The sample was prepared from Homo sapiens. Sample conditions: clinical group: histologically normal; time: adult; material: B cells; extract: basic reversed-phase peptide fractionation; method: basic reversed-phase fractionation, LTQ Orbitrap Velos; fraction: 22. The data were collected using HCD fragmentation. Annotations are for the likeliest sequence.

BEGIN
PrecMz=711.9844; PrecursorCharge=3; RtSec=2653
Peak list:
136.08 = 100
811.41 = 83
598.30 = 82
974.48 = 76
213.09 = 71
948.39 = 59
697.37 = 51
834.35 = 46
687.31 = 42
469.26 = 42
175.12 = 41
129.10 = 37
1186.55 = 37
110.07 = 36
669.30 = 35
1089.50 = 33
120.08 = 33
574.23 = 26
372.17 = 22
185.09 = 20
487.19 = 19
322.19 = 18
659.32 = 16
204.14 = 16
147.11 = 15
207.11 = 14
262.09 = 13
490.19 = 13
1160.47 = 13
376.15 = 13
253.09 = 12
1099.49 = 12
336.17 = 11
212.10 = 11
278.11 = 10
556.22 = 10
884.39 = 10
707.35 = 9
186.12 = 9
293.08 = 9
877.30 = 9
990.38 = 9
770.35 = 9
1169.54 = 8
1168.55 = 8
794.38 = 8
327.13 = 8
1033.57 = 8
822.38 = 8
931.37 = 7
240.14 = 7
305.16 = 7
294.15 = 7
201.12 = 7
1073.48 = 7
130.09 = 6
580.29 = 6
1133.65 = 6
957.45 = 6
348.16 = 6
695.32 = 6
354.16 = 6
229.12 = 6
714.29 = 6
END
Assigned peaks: y1 +R at 175.12 | y2 +F at 322.19 | y3 +F at 469.26 | y4 +E at 598.30 | y5 +V at 697.37 | y6 +N at 811.41 | y7 +Y at 974.48 | y8 +D at 1089.50 | y9 +P at 1186.55 | b3 +AYH at 372.17 | b4 +D at 487.19 | b5 +S at 574.23 | b6 +I at 687.31 | b7 +M(+15.99) at 834.35 | b8 +N at 948.39 | b10 +PD at 1160.47 | y2-NH3 at 305.16 | y4-H2O at 580.29 | y6-NH3 at 794.38 | y7-NH3 at 957.45 | y9-H2O at 1168.55 | b3-H2O at 354.16 | b5-H2O at 556.22 | b6-H2O at 669.30 | b7-CH4SO at 770.35 | b8-CH4SO at 884.39 | b8-NH3 at 931.37 | a2 at 207.11 | a6 at 659.32 | int PD-CO at 185.09 | int SI at 201.12 | int NP at 212.10 | int PD at 213.09 | int VE at 229.12 | int HD at 253.09 | int M(+15.99)N at 262.09 | int YN at 278.11 | int NPD at 327.13 | int PDY at 376.15 | int NPDY at 490.19 | imm. H at 110.07 | imm. F at 120.08 | imm. Y at 136.08 | y9-H2O isotope at 1169.54
Rank 1: AYHDSIM(+15.99)NPDYNVEFFR
Confidence: 99%
Mods: oxidation on M7
Molecular formula: C96H132N24O30S
Precursor mass error: +2.4 ppm
Backbone bonds with an ion: 14 of 16
Source protein: SUMO-activating enzyme subunit 2 (UBA2, Q9UBT2)
Location: 91-107
Stretches of unproven order: A1-H3